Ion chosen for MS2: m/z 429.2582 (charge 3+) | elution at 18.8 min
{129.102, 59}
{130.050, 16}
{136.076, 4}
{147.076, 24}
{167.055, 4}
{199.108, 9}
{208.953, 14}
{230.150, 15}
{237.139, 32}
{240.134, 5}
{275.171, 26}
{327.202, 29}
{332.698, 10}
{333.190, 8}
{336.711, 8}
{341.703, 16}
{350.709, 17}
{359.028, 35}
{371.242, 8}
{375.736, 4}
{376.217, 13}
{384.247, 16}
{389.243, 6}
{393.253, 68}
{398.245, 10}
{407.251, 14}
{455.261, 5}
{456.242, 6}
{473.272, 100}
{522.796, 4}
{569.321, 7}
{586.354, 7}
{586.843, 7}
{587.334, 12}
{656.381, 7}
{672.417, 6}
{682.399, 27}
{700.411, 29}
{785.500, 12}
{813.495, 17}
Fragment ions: 147.076 is y1+ +Q; 275.171 is y2+ +K; 376.217 is y3+ +T; 473.272 is y4+ +P; 237.139 is y4++; 586.354 is y5+ +I; 522.796 is y9++; 586.843 is y10++ +K; 700.411 is b6+; 350.709 is b6++; 813.495 is b7+ +I; 407.251 is b7++; 130.050 is y1-NH3+; 455.261 is y4-H2O+; 456.242 is y4-NH3+; 682.399 is b6-H2O+; 341.703 is b6-H2O++; 398.245 is b7-H2O++; 672.417 is a6+; 785.500 is a7+; 199.108 is int(PT); 230.150 is int(TK); 327.202 is int(PTK)
Call: IKRNSTIPTKQ
ID confidence: 99%
PTMs: none
Elemental formula: C55H100N18O17
Precursor mass error: +1.1 ppm
Intensity explained: 61%
Bonds covered: 7 of 10
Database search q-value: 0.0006
Neutral mass: 1284.753 Da
Peptide ends: one end was not made by the enzyme

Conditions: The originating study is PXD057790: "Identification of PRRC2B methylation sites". The biological material was derived from Homo sapiens. Anti-HA immunoprecipitation from HEK 293T cells; S-trap digestion with chymotrypsin, reduction and alkylation, Oasis HLB cleanup; nanoAcquity nanoLC on Q Exactive Plus, DDA Top10; Proteome Discoverer search for arginine methylation. Sample details: strain: HEK 293T; extract: chymotrypsin digest. Proteins were proteolysed with chymotrypsin. Peptide fragmentation: HCD.